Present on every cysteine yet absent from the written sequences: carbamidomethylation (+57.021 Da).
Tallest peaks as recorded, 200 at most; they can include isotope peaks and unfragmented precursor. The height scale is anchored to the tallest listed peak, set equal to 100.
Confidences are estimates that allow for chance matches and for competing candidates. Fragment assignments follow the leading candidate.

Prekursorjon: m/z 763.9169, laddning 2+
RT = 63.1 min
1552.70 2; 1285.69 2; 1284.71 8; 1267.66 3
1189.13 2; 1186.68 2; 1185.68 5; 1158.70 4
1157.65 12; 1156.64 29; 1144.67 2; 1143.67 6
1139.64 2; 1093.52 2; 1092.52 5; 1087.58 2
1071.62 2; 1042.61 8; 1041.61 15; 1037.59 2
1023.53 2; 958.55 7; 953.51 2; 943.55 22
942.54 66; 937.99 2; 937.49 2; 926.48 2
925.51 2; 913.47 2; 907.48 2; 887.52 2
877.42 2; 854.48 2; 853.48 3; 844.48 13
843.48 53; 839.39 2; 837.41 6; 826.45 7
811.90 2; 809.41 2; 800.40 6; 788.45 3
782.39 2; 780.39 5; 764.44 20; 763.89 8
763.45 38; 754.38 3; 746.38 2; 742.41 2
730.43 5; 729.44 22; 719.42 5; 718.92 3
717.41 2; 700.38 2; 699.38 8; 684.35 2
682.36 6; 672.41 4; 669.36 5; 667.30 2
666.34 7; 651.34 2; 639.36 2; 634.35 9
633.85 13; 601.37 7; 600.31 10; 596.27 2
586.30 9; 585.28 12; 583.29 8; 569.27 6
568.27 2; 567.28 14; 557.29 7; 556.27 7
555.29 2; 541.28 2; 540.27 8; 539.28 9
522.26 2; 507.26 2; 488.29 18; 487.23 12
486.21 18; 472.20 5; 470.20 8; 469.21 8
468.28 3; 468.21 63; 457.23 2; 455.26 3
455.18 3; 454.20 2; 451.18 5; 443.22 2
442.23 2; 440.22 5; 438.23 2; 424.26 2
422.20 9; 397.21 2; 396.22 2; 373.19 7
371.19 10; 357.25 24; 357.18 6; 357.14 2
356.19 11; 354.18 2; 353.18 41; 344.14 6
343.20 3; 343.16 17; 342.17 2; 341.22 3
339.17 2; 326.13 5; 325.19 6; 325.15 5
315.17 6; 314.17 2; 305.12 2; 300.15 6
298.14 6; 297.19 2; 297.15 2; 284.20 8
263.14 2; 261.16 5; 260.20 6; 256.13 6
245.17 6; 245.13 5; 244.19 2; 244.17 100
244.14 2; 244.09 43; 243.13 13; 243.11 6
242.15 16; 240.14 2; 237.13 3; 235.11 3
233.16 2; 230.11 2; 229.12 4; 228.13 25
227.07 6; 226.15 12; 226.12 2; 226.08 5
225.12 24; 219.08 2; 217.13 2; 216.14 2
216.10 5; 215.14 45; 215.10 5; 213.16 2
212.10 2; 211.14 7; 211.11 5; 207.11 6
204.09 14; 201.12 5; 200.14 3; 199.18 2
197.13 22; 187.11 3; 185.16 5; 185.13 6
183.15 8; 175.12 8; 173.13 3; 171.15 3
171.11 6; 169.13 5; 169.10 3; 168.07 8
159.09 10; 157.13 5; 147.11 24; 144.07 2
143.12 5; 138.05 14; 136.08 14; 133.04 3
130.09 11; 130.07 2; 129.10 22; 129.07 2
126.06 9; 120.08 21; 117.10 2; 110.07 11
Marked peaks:
147.11,y1
244.17,y2
357.25,y3
488.29,y4
601.37,y5
672.41,y6
729.44,y7
843.48,y8
942.54,y9
1041.61,y10
1156.64,y11
1284.71,y12
243.13,b2
371.19,b3
486.21,b4
585.28,b5
684.35,b6
129.10,y1-H2O
130.09,y1-NH3
226.15,y2-H2O
826.45,y8-NH3
925.51,y9-NH3
1267.66,y12-NH3
633.85,y12-H2O²⁺
225.12,b2-H2O
353.18,b3-H2O
468.21,b4-H2O
567.28,b5-H2O
666.34,b6-H2O
780.39,b7-H2O
837.41,b8-H2O
215.14,a2
343.20,a3
129.07,internal GA
157.13,internal AI-CO
183.15,internal LP-CO
185.13,internal AI
187.11,internal DV-CO
211.14,internal LP
215.10,internal DV
216.10,internal QD-CO
242.15,internal LQ
243.11,internal NGA
244.09,internal QD
245.13,internal IM
314.17,internal DVV
343.16,internal QDV
356.19,internal NGAI
357.18,internal LQD
373.19,internal GAIM
216.14,a2 iso1
245.17,y2 iso1
354.18,b3-H2O iso1
469.21,b4-H2O iso1
568.27,b5-H2O iso1
634.35,y12-H2O²⁺ iso1
844.48,y8 iso1
943.55,y9 iso1
1042.61,y10 iso1
1157.65,y11 iso1
First choice: ELQDVVNGAIMLPK, near certain
Modified residues: none
Formula: C67H115N17O21S
Mass error: +1.2 ppm
Share of listed intensity explained: 58%
Bonds covered: 12 of 13
Source protein: S-methyl-5'-thioadenosine phosphorylase (PSYICH_LOCUS4001, A0A9P0CIG5)
Location: 264-277
Organism: Psylliodes chrysocephalus
Observed mass: 1525.819 Da
Order not shown by the fragments: E1-L2

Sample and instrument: Sample from Psylliodes chrysocephalus. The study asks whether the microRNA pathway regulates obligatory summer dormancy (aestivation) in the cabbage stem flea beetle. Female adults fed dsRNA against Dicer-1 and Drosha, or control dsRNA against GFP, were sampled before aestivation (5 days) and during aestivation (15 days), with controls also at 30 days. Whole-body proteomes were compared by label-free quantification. Recorded for this sample: material: whole body, adult females (pool of 4). The protein sample was treated with trypsin for digestion. Acquisition: HCD on Q Exactive.